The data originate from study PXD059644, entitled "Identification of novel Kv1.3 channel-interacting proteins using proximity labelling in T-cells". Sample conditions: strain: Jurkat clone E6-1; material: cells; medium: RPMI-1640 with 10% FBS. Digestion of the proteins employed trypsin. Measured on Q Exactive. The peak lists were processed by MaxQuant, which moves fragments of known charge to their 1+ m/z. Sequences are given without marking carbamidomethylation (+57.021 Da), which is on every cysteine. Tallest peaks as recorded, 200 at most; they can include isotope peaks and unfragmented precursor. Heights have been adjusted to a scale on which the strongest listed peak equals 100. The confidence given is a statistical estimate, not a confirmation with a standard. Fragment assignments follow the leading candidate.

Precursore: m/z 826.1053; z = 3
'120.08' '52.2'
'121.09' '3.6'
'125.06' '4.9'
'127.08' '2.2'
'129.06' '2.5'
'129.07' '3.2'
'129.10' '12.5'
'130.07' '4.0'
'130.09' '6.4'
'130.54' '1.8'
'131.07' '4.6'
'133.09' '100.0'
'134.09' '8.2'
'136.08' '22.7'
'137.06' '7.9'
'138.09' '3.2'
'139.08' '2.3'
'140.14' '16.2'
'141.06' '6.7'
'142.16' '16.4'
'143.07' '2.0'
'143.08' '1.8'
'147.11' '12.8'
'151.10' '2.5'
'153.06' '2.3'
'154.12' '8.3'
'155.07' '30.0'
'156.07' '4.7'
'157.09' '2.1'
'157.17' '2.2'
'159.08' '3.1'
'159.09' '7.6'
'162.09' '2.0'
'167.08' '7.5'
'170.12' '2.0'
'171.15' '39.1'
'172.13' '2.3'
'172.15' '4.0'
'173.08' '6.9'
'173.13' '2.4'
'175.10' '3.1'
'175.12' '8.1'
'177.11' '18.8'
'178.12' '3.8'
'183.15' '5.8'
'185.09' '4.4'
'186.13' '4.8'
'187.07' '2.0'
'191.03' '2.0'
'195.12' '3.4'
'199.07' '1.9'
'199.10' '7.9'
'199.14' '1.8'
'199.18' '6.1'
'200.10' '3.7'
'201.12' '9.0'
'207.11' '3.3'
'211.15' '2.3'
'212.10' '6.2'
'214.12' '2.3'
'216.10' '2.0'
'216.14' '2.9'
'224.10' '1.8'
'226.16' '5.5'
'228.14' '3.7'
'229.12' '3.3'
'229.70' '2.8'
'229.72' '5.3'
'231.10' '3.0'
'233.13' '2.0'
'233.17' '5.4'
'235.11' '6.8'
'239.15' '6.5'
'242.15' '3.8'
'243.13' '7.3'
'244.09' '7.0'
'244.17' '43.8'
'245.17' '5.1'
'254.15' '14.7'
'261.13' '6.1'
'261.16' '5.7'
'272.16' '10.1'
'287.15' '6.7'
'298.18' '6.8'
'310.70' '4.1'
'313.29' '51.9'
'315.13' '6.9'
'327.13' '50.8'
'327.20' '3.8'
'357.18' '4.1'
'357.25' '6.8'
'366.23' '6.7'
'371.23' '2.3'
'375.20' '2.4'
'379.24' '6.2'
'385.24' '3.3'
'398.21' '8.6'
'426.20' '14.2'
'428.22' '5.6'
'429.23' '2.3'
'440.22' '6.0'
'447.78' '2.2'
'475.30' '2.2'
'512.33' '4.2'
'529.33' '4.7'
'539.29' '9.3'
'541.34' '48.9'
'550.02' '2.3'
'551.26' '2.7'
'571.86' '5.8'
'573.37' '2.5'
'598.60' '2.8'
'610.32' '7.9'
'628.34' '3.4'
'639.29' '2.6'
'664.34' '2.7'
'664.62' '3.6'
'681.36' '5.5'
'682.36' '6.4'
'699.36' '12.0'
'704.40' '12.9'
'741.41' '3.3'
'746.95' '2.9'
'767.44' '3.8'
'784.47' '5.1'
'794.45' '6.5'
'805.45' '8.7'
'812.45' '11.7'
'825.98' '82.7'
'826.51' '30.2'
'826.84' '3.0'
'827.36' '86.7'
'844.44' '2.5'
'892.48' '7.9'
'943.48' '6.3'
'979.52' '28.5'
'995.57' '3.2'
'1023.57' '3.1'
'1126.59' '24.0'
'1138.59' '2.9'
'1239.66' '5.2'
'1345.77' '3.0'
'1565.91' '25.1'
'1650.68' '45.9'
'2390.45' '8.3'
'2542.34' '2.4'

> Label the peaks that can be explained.
ion	m/z
y1+	147.11
y2+	244.17
y3+	357.25
y5+	541.34
y6+	704.40
y7+	805.45
y8+	892.48
y9+	979.52
y10+	1126.59
y11+	1239.66
b2+	159.08
b3+	272.16
b4+	385.24
b6+	628.34
b7+	699.36
b8+	812.45
b10+	1023.57
b11+	1138.59
y1-H2O+	129.10
y1-NH3+	130.09
y2-H2O+	226.16
b3-H2O+	254.15
b6-H2O+	610.32
b7-H2O+	681.36
b8-H2O+	794.45
int PSL	298.18
int DQA	315.13
int PND	327.13
int LDQ	357.18
int PNDV	426.20
int LDQA	428.22
int LPND	440.22
int PNDVL	539.29
immonium F	120.08
immonium Y	136.08
immonium F M+1	121.09
y2+ M+1	245.17

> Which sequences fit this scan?
ASLLDQALPNDVLFSSTYPSLPK
Chance of being right: 99%

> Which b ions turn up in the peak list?
b2, b3, b4, b6, b7, b8, b10 and b11.